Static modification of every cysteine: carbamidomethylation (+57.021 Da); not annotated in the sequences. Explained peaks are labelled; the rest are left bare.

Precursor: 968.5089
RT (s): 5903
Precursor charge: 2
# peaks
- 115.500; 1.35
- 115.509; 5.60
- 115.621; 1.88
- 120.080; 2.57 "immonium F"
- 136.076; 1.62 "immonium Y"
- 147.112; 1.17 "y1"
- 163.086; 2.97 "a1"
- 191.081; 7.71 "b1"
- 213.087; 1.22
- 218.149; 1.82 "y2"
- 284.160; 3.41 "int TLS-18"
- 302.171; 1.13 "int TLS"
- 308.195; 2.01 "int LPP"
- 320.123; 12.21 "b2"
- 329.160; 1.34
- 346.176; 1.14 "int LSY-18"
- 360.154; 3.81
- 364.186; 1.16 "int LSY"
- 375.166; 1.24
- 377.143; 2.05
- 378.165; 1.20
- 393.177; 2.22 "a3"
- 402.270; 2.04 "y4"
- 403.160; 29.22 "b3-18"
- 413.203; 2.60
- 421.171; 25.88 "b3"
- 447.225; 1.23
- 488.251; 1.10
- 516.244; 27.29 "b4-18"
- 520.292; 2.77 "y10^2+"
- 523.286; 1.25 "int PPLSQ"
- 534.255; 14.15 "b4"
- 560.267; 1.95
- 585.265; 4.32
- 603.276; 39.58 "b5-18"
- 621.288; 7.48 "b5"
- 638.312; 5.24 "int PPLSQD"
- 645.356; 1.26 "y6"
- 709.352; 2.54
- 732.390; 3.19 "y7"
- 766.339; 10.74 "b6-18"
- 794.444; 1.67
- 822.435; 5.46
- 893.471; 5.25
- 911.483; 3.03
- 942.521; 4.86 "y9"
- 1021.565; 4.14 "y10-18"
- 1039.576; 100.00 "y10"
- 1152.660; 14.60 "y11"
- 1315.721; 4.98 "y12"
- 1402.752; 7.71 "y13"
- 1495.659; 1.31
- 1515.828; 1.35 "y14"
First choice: (carb)-FETLSYLPPLSQDALAK [90%]
Error: +2.2 ppm
Matched intensity: 87%
Neutral mass: 1935.003 Da
Residues the ladder does not order: P9-L10, Q12-D13, A14-L15

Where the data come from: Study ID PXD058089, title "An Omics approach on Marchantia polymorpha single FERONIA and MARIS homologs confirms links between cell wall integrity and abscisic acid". Organism: Marchantia polymorpha. The sample: run type: fraction series; material: thallus with rhizoids; pooled conditions: Tak-1, Tak-2, Mpfer-1, Mpmri-1; extract: strong cation exchange fractionation; fraction: SCX fraction 5. enzyme=trypsin. For these measurements the instrument was Q Exactive Plus and fragmentation was done by HCD.